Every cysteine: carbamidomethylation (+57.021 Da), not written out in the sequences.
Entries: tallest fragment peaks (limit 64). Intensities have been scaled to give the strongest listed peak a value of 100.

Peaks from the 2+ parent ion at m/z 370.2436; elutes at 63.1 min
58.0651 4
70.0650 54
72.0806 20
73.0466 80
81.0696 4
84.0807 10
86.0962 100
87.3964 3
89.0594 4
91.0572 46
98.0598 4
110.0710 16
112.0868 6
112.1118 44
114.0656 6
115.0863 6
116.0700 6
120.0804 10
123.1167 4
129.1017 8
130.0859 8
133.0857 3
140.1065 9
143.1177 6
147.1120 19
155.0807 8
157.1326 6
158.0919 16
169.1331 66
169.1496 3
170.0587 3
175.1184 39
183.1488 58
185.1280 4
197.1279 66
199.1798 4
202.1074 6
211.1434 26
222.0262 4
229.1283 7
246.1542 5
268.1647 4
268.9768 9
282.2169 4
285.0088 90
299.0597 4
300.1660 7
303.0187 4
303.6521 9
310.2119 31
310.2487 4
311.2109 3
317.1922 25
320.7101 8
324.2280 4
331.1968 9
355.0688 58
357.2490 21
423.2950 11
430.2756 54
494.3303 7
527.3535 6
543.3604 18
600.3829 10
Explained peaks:
* 86.0962 = imm L/I
* 112.0868 = imm R-NH3
* 158.0919 = y1-NH3
* 169.1331 = a2
* 175.1184 = y1
* 197.1279 = b2
* 229.1283 = y2-NH3
* 246.1542 = y2
* 282.2169 = a3
* 300.1660 = y3-NH3
* 310.2119 = b3
* 317.1922 = y3
* 423.2950 = b4
* 430.2756 = y4
* 494.3303 = b5
* 543.3604 = y5
First choice: LT(-18.01)ILAAR, probability 0.90
PTMs: dehydration on T2 | Error: -3.5 ppm | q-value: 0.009 | Protein's organism: Homo sapiens | Neutral mass: 738.473 Da

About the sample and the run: The study's record names Caenorhabditis elegans and Homo sapiens. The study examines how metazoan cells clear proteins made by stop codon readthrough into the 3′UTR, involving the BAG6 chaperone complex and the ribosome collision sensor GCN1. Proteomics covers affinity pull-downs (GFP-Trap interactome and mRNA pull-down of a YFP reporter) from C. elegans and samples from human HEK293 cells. Worm lysates were used for GFP-Trap or UV-crosslinked biotinylated-probe mRNA pull-down. Bound proteins were digested on-bead with the iST kit (trypsin) and measured label-free on a Q Exactive HF. For digestion, trypsin was used. The instrument was Q Exactive HF, and the fragmentation method was HCD.